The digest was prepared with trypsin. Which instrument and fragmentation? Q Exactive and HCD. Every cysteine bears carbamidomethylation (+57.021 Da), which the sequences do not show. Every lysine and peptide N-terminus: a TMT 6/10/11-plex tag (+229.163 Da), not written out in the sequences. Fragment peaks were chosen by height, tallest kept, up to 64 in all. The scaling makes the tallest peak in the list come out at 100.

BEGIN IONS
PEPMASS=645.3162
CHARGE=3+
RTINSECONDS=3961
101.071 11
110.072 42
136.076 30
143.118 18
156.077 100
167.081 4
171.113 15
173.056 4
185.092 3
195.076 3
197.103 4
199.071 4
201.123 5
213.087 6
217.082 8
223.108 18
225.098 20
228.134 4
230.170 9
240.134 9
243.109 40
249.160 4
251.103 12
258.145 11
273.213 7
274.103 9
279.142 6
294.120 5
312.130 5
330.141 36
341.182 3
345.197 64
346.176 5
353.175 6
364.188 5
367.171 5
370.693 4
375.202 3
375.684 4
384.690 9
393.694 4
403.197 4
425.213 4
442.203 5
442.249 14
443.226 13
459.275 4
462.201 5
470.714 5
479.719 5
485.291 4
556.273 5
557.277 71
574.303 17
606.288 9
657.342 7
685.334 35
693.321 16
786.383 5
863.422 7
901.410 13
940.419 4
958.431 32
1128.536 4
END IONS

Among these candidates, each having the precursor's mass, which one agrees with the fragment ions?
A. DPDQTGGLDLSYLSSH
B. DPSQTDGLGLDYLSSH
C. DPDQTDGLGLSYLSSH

C fits best. A count of matched b and y ions gives 12 for A, 8 for B and 15 for C.

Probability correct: 99%
Fragment matches: 101.071 [Imm-Q] | 110.072 [Imm-H] | 136.076 [Imm-Y] | 143.118 [internal-GL-CO] | 156.077 [y1] | 171.113 [internal-GL] | 173.056 [internal-DG] | 185.092 [internal-PD-CO] | 199.071 [internal-TD-H2O] | 201.123 [internal-LS] | 213.087 [internal-PD] | 217.082 [internal-TD] | 223.108 [internal-SY-CO] | 225.098 [y2-H2O] | 228.134 [internal-GLG] | 230.170 [whole tag] | 240.134 [internal-GLS-H2O] | 243.109 [y2] | 251.103 [internal-SY] | 258.145 [internal-GLS] | 274.103 [internal-TDG] | 312.130 [y3-H2O] | 330.141 [y3] | 345.197 [b1] | 346.176 [internal-LSY-H2O] | 364.188 [internal-LSY] | 425.213 [y4-H2O] | 442.249 [b2] | 443.226 [y4] | 557.277 [b3] | 606.288 [y5] | 657.342 [a4] | 685.334 [b4] | 693.321 [y6] | 786.383 [b5] | 863.422 [y8] | 901.410 [b6] | 940.419 [b7-H2O] | 958.431 [b7] | 1128.536 [b9]